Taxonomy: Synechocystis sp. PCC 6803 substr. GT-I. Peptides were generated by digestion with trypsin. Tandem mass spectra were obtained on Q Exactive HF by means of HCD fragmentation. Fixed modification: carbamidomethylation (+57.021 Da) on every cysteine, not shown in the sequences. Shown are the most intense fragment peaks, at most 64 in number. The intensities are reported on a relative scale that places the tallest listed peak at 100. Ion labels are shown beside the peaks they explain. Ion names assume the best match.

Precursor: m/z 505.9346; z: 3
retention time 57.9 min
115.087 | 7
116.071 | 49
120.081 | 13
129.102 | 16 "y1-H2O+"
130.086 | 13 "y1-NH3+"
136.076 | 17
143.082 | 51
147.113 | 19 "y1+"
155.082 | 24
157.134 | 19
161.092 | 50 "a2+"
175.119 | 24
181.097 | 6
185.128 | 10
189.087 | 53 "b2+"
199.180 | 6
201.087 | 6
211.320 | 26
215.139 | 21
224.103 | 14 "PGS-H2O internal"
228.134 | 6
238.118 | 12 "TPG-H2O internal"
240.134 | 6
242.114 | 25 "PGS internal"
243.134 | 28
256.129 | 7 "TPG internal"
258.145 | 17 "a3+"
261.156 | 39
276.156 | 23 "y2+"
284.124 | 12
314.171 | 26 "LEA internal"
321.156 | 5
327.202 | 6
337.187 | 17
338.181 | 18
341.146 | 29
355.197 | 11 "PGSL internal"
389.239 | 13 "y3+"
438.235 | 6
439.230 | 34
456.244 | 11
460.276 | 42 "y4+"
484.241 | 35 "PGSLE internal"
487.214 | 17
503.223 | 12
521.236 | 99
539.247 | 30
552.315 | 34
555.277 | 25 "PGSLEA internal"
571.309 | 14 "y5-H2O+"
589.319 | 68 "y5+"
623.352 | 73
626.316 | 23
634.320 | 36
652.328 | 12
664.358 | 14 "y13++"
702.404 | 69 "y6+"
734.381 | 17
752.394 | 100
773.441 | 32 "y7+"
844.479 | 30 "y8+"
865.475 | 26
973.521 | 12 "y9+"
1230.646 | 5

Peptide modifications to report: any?
No, none to report.

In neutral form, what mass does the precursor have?
Neutral mass = 3 × (m/z − 1.00728) = 1514.782 Da.

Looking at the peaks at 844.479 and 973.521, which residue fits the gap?
Gap 129.042: glutamate (E), residue mass 129.043.

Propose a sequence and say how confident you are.
STPGSLEAALEALEK
P(correct): 98%
Other possibilities: -

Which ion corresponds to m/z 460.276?
Identity of m/z 460.276: y4+ - the last 4 residues (ALEK), charge 1+.

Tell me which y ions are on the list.
y1, y2, y3, y4, y5, y6, y7, y8, y9 and y13.

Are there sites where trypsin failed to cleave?
Zero.

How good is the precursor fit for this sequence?
Referenced to the computed m/z of 505.9349, the error is -0.5 ppm.